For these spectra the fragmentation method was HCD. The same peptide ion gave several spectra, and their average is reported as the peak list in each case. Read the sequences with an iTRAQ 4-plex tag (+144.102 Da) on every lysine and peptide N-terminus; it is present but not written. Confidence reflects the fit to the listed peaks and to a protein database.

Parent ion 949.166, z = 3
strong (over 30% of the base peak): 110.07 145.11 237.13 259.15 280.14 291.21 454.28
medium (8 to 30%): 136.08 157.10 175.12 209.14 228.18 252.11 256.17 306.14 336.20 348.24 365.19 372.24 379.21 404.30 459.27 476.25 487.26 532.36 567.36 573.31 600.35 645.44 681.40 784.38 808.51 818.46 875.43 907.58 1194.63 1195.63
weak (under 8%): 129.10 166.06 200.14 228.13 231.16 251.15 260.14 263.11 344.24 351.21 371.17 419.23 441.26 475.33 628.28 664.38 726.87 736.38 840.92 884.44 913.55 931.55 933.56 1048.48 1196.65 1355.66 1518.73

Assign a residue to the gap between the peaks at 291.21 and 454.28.
Peak-to-peak difference 163.07; matches tyrosine (Y), residue mass 163.06.

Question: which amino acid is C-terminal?
K, lysine.

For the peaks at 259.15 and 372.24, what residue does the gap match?
Observed 113.09, residue mass 113.08, matched to leucine or isoleucine (L/I).

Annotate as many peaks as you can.
291.21 (y1); 454.28 (y2); 110.07 (immonium H); 259.15 (b1); 145.11 (intact tag); 567.36 (y3); 681.40 (y4); 818.46 (y5); 573.31 (b4); 784.38 (b11++); 136.08 (immonium Y); 252.11 (int HN); 459.27 (b3); 372.24 (b2); 365.19 (int LHN); 875.43 (b13-H2O++); 736.38 (b5); 441.26 (b3-H2O); 251.15 (int LH); 884.44 (b13++); 726.87 (b10++); 344.24 (a2); 228.13 (int NI); 231.16 (a1); 200.14 (int NI-CO); 840.92 (b12++); 931.55 (y6); 1048.48 (b8-NH3); 664.38 (y4-NH3)

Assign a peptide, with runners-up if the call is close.
- NLSNYSQNKDDLSFLHNIYK, 99%

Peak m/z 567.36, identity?
The ion observed at m/z 567.36 is y3. It represents the last 3 residues (IYK), charge 1+.